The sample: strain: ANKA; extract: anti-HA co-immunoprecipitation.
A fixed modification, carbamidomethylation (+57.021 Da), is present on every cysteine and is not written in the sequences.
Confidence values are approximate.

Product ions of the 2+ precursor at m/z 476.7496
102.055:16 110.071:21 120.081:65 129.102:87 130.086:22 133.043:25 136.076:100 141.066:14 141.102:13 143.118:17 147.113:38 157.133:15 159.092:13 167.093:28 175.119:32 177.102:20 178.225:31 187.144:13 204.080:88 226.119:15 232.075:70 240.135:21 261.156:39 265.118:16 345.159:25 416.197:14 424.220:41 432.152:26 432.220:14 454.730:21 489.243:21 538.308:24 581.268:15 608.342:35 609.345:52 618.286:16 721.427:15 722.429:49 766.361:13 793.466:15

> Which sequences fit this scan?
CAIAIYNK
Confidence in the match: high

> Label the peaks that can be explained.
y1-H2O 129.102; y1-NH3 130.086; a1 133.043; Imm-Y 136.076; y1 147.113; a2 204.080; b2 232.075; y2 261.156; b3 345.159; b4 416.197; y3 424.220; y5 608.342; y6 721.427

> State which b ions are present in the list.
b2, b3 and b4.

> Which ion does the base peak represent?
The peak at m/z 136.076 is Imm-Y: the immonium ion of tyrosine.